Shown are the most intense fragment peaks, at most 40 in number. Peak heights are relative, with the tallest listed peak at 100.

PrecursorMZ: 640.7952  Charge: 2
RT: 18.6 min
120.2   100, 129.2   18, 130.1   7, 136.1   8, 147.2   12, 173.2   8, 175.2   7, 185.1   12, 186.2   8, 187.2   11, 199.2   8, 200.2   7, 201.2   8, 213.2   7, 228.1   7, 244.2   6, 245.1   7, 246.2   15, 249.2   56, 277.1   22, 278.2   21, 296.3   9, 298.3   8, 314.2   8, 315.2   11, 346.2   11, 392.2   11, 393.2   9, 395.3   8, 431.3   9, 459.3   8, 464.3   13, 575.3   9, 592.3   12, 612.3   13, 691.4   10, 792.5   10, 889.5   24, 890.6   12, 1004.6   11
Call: FEDPTVQADMK (99%)
Elemental formula: C55H85N13O20S; Monoisotopic mass: 1279.5755 Da; Precursor mass error: +0.3 ppm; Backbone bonds with an ion: 9 of 10; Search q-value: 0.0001; Source protein: Heat shock 70 kDa protein cognate 4 (Hsc70-4, A0A7M6UCT9); Protein positions: 78-88; Precursor neutral mass: 1279.576 Da; Order not shown by the fragments: F1-E2
Ions assigned:
120.2   100 <none>, 129.2   18 <y1-H2O>, 130.1   7 <none>, 136.1   8 <none>, 147.2   12 <y1>, 173.2   8 <none>, 175.2   7 <none>, 185.1   12 <none>, 186.2   8 <none>, 187.2   11 <none>, 199.2   8 <none>, 200.2   7 <none>, 201.2   8 <none>, 213.2   7 <none>, 228.1   7 <none>, 244.2   6 <none>, 245.1   7 <none>, 246.2   15 <none>, 249.2   56 <a2>, 277.1   22 <b2>, 278.2   21 <y2>, 296.3   9 <none>, 298.3   8 <none>, 314.2   8 <none>, 315.2   11 <none>, 346.2   11 <y6++>, 392.2   11 <b3>, 393.2   9 <y3>, 395.3   8 <none>, 431.3   9 <none>, 459.3   8 <none>, 464.3   13 <y4>, 575.3   9 <y5-NH3>, 592.3   12 <y5>, 612.3   13 <none>, 691.4   10 <y6>, 792.5   10 <y7>, 889.5   24 <y8>, 890.6   12 <y8 isotope>, 1004.6   11 <y9>

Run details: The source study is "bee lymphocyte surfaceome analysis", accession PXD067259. Organism of origin: Apis mellifera. Sample details: material: hemocytes; extract: cell-surface tryptic shaving peptides. The protease here was trypsin. Fragmentation: HCD; instrument: Orbitrap Exploris 240. Fragment masses are of low resolution, good to about 0.5 m/z.